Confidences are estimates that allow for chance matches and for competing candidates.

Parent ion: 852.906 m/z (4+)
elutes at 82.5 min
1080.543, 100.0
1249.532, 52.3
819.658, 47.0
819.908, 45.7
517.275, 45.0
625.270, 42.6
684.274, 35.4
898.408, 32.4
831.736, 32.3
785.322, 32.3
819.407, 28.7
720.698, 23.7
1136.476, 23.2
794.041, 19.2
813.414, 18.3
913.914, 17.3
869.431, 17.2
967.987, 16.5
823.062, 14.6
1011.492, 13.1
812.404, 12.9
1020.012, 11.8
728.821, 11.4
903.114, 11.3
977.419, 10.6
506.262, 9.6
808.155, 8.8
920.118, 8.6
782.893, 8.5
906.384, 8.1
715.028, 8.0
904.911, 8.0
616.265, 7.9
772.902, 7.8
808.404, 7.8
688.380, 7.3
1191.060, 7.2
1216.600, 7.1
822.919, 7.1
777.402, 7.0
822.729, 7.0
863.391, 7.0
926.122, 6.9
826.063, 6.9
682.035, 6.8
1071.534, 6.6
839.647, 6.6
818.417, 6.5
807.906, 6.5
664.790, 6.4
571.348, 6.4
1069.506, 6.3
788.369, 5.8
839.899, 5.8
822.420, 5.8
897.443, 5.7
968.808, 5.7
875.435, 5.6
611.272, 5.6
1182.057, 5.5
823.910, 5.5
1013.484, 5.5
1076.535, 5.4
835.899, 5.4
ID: FGAM(ox)GGGGPSAAGGGTPQPTATPTLNQLLTS(ph)PSSAR (confidence 0.85)
Chemical formula: C140H227N42O53PS | Calculated monoisotopic mass: 3407.5817 Da | Backbone bonds with an ion: 10 of 35 | Source protein: AT-rich interactive domain-containing protein 1A (Arid1a, A2BH40) | Organism: Mus musculus | Stretches of unproven order: F1-A11, G13-T16, P17-Q18, P19-T22, P23-Q27, P32-R36
Peak annotations: 517.275: y5, 684.274: y6, 782.893: y14²⁺, 785.322: y7, 898.408: y8, 906.384: b11, 967.987: y18²⁺, 977.419: b12, 1011.492: y9, 1071.534: y20-H2O²⁺, 1080.543: y20²⁺, 1216.600: y24²⁺, 1249.532: b16

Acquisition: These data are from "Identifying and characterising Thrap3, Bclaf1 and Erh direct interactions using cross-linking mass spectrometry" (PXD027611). Sample organism: Mus musculus. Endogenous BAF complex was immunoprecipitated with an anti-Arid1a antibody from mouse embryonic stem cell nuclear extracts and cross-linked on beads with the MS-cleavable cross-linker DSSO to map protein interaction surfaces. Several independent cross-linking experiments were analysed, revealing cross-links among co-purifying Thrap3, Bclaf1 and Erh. Peptides were generated by digestion with trypsin. Acquired on Orbitrap Fusion Lumos with CID.